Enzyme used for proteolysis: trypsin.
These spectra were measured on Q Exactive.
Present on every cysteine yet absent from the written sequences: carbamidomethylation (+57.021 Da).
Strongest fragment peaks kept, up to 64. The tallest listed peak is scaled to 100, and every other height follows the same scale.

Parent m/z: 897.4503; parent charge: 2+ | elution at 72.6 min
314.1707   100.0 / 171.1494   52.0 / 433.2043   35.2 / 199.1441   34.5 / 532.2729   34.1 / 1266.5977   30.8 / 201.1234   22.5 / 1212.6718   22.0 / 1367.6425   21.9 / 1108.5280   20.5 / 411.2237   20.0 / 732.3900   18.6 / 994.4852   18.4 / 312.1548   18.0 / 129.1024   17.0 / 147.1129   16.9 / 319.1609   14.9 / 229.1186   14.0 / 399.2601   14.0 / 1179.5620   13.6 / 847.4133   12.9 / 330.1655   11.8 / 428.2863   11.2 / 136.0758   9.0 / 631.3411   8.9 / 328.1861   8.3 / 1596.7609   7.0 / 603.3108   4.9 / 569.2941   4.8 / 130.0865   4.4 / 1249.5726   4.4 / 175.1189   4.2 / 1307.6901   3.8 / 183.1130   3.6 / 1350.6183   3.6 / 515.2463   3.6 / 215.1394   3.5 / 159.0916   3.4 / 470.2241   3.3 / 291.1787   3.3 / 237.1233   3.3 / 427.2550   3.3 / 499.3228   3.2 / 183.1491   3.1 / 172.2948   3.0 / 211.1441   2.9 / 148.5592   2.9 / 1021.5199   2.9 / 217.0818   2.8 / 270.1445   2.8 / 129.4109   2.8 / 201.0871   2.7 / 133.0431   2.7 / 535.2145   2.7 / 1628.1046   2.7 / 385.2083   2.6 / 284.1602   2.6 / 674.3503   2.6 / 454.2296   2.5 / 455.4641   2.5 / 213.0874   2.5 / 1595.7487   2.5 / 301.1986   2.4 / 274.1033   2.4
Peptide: VVDLTSANFDTVVNGDK
Certainty: high
Formula: C77H124N20O29
Calculated monoisotopic mass: 1792.8843 Da
Precursor error: +1.0 ppm
Intensity explained: 79%
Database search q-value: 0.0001
Measured neutral mass: 1792.886 Da
Stretches of unproven order: G15-D16
Interpreted peaks: 147.11 y1, 319.16 y3, 433.20 y4, 532.27 y5, 631.34 y6, 732.39 y7, 847.41 y8, 994.49 y9, 1108.53 y10, 1179.56 y11, 1266.60 y12, 1367.64 y13, 1595.75 y15, 199.14 b2, 314.17 b3, 427.26 b4, 129.10 y1-H2O, 130.09 y1-NH3, 515.25 y5-NH3, 1249.57 y12-NH3, 1350.62 y13-NH3, 171.15 a2, 399.26 a4, 183.11 internal TV-H2O, 201.12 internal TV, 215.14 internal LT, 217.08 internal DT, 229.12 internal DL, 312.15 internal DLT-H2O, 328.19 internal VDL, 330.17 internal DLT